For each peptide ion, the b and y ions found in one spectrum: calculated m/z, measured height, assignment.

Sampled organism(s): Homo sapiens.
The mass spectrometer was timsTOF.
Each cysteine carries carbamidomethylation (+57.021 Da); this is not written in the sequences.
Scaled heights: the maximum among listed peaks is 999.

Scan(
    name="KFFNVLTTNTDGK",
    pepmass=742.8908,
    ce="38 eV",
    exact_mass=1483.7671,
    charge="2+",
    mz=[1356.679, 1209.611, 1062.543, 951.530, 948.500, 850.482, 849.431, 749.434, 736.347, 636.350, 635.299, 537.282, 534.252, 423.239, 420.209, 319.161],
    int=[113, 108, 605, 238, 378, 313, 999, 437, 497, 475, 664, 254, 313, 238, 346, 119],
    label=["y12", "y11", "y10", "b8", "y9", "b7", "y8", "b6", "y7", "b5", "y6", "b4", "y5", "b3", "y4", "y3"]
)

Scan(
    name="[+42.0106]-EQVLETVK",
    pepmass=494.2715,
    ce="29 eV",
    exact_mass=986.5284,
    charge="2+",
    mz=[841.430, 688.424, 641.314, 589.356, 512.271, 476.271, 399.187, 347.229, 300.119],
    int=[423, 479, 520, 985, 444, 437, 950, 548, 999],
    label=["b7", "y6", "b5", "y5", "b4", "y4", "b3", "y3", "b2"]
)

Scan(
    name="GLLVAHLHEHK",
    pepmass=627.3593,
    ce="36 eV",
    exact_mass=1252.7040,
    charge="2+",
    mz=[1083.606, 970.547, 970.522, 871.453, 841.504, 800.416, 663.357, 591.361, 550.273, 413.214, 383.265, 284.197, 284.172],
    int=[392, 503, 352, 999, 512, 176, 655, 440, 280, 551, 360, 623, 424],
    label=["y9", "b9", "y8", "y7", "b8", "y6", "y5", "b6", "y4", "y3", "b4", "b3", "y2"]
)

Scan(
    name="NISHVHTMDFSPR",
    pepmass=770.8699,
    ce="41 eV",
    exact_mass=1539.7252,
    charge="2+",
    mz=[1313.606, 1226.573, 1089.515, 1035.468, 990.446, 853.387, 789.400, 752.340, 688.353, 551.294, 506.272, 452.225, 359.204, 315.166],
    int=[457, 677, 423, 381, 500, 415, 635, 415, 339, 999, 762, 686, 110, 610],
    label=["y11", "y10", "y9", "b9", "y8", "y7", "b7", "y6", "b6", "b5", "y4", "b4", "y3", "b3"]
)

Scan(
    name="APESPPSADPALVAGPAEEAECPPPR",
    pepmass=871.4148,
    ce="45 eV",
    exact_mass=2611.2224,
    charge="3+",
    mz=[1309.584, 1252.563, 1232.616, 1133.547, 1020.463, 955.430, 852.373, 826.388, 755.350, 690.814, 655.296, 626.308],
    int=[343, 562, 198, 884, 635, 833, 500, 500, 135, 687, 999, 416],
    label=["y12", "y11", "b13", "b12", "b11", "y8", "b9", "y7", "y6", "y13++", "y12++", "y5"]
)